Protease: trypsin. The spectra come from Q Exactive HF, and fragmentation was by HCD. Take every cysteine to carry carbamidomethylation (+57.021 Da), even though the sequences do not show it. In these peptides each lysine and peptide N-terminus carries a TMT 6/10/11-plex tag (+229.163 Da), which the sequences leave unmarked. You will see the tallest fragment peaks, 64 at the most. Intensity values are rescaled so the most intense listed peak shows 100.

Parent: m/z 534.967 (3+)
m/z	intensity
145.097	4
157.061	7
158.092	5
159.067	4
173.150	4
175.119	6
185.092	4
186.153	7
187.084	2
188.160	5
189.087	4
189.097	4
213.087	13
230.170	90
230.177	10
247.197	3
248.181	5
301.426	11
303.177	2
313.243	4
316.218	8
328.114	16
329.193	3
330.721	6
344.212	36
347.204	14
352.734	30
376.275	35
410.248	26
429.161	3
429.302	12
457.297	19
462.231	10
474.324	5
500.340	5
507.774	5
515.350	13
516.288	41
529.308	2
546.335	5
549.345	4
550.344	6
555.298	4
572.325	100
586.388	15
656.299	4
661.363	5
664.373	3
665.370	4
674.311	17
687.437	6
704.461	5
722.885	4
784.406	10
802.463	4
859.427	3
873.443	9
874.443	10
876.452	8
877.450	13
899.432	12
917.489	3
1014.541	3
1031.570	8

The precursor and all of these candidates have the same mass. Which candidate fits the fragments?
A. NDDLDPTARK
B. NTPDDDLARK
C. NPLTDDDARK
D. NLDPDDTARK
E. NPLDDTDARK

Choose D, NLDPDDTARK. Per candidate, the matched b and y ions number 5 for A, 2 for B, 2 for C, 11 for D and 4 for E.

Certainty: 99%
Fragment assignments:
* 185.092 = internal DP-CO
* 213.087 = internal DP
* 230.170 = cleaved tag
* 316.218 = a1
* 328.114 = internal DPD
* 329.193 = internal TAR
* 344.212 = b1
* 352.734 = y4 2+
* 376.275 = y1
* 410.248 = y5 2+
* 429.161 = internal PDDT
* 429.302 = a2
* 457.297 = b2
* 507.774 = y7-NH3 2+
* 515.350 = y2-NH3
* 516.288 = y7 2+
* 555.298 = b3-NH3
* 572.325 = b3
* 586.388 = y3-NH3
* 656.299 = internal PDDTAR
* 687.437 = y4-NH3
* 704.461 = y4
* 784.406 = b5
* 802.463 = y5-NH3
* 899.432 = b6
* 917.489 = y6-NH3
* 1014.541 = y7-NH3
* 1031.570 = y7